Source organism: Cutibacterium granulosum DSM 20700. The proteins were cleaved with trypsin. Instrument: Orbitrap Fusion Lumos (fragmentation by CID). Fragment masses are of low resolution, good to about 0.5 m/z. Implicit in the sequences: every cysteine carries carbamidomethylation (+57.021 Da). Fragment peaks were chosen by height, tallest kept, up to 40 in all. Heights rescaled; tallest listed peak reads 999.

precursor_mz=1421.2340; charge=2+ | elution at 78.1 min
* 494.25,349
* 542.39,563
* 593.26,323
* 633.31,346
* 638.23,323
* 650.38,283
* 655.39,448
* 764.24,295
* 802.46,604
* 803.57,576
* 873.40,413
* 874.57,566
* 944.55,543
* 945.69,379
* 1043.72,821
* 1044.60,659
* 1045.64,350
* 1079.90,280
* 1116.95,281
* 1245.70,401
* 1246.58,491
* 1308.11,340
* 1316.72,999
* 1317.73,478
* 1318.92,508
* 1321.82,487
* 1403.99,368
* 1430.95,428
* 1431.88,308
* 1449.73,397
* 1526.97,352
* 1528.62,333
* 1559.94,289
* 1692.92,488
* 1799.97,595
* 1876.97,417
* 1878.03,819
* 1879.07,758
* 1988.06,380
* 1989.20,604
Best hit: NSPLVVGLGQGENFLASDVAAFIEHTR 90%
Modified residues: none
Elemental formula: C126H197N35O40
Monoisotopic mass: 2840.4457 Da
Bonds covered: 10 of 26
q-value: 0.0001
What each peak is: 542.39 (y4), 655.39 (y5), 802.46 (y6), 873.40 (y7), 944.55 (y8), 1043.72 (y9), 1245.70 (y11), 1316.72 (y12), 1876.97 (y17), 1116.95 (y21++), 1559.94 (y14-NH3), 494.25 (b5-NH3), 650.38 (b7-NH3), 945.69 (y8 13C), 1044.60 (y9 13C), 1317.73 (y12 13C)